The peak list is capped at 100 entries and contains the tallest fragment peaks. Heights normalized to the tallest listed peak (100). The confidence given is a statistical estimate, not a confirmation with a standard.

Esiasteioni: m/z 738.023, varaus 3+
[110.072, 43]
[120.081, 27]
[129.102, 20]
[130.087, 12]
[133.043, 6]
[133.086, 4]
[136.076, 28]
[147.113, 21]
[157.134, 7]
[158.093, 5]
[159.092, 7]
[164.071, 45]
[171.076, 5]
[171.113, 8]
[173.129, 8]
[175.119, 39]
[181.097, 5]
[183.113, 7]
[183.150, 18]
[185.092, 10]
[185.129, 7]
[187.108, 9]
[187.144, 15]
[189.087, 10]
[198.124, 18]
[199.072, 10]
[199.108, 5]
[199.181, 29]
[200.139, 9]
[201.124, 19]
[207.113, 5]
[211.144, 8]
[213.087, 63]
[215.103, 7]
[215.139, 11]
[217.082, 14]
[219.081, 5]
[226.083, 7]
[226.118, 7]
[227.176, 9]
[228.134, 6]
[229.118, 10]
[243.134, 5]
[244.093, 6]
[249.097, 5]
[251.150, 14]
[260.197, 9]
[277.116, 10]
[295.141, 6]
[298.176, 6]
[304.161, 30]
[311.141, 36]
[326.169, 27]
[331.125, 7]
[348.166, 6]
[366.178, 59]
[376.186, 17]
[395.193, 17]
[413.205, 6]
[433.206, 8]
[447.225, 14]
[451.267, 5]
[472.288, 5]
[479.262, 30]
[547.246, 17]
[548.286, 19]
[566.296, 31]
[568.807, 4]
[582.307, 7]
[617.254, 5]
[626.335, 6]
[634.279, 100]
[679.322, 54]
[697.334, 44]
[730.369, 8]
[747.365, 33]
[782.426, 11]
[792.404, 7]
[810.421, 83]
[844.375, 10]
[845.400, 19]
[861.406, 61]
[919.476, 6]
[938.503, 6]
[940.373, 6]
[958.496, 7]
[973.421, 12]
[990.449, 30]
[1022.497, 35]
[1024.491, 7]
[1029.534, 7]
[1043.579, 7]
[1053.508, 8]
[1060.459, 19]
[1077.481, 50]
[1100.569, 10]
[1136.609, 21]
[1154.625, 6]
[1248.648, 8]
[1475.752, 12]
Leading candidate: DIHLSMLPDLSENLSNEER - almost certain, 99%
Explained intensity: 64% | Stretches of unproven order: D1-I2, P8-D9
Assigned peaks: y5 = 634.279 | b7 = 810.421 | PD internal = 213.087 | y7 = 861.406 | b3 = 366.178 | b6-18 = 679.322 | y9 = 1077.481 | b6 = 697.334 | imm(H) = 110.072 | y1 = 175.119 | b9 = 1022.497 | y6 = 747.365 | b5 = 566.296 | b4 = 479.262 | y2 = 304.161 | y8 = 990.449 | LPD internal = 326.169 | b5-18 = 548.286 | y9-17 = 1060.459 | a2 = 201.124 | LP-28 internal = 183.150 | y4 = 547.246 | IH internal = 251.150 | SE internal = 217.082 | y8-17 = 973.421 | a7 = 782.426 | SE-28 internal = 189.087 | SE-18 internal = 199.072 | b2 = 229.118 | y7-17 = 844.375 | PD-28 internal = 185.092 | NL-28 internal = 200.139 | y3 = 433.206 | LP internal = 211.144 | SEN internal = 331.125 | b7-18 = 792.404 | EN-18 internal = 226.083 | b3-18 = 348.166 | EN internal = 244.093 | PDLS internal = 413.205 | NL internal = 228.134 | SM internal = 219.081 | y1-17 = 158.093 | y5-17 = 617.254 | a4 = 451.267

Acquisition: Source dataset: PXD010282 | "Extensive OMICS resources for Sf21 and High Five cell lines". Species in the dataset: Spodoptera frugiperda and Trichoplusia ni. The protease here was trypsin. Peaks come from MaxQuant's processed lists, in which most multiply charged fragments are given as 1+.